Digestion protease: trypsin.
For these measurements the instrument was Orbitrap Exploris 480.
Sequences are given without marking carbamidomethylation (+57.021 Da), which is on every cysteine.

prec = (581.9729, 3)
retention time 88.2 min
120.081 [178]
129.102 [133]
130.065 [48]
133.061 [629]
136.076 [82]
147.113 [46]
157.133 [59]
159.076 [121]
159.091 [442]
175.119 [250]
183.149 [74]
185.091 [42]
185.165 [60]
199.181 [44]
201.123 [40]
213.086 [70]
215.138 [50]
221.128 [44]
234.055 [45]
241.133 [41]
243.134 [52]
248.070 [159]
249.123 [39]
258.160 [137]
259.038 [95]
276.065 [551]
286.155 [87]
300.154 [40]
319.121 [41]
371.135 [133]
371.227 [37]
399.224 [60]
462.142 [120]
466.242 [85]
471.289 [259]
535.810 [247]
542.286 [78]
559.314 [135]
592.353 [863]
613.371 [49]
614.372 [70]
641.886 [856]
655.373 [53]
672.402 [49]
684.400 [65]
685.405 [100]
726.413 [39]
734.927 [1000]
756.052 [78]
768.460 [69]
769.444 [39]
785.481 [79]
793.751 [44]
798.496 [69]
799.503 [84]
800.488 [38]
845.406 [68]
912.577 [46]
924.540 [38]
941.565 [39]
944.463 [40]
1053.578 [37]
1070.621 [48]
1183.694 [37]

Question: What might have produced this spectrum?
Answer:
1) DCWVLEGVIIPMRR - 99%

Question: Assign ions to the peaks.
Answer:
175.119 → y1+
559.314 → y4+
672.402 → y5+
785.481 → y6+
941.565 → y8+
471.289 → y8++
1070.621 → y9+
535.810 → y9++
1183.694 → y10+
592.353 → y10++
641.886 → y11++
734.927 → y12++
276.065 → b2+
462.142 → b3+
542.286 → y4-NH3+
655.373 → y5-NH3+
768.460 → y6-NH3+
924.540 → y8-NH3+
1053.578 → y9-NH3+
726.413 → y12-NH3++
248.070 → a2+
215.138 → internal LE-CO
243.134 → internal LE
258.160 → internal WV-CO
286.155 → internal WV
300.154 → internal LEG
399.224 → internal VLEG
159.091 → W immonium

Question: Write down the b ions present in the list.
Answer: b2 and b3.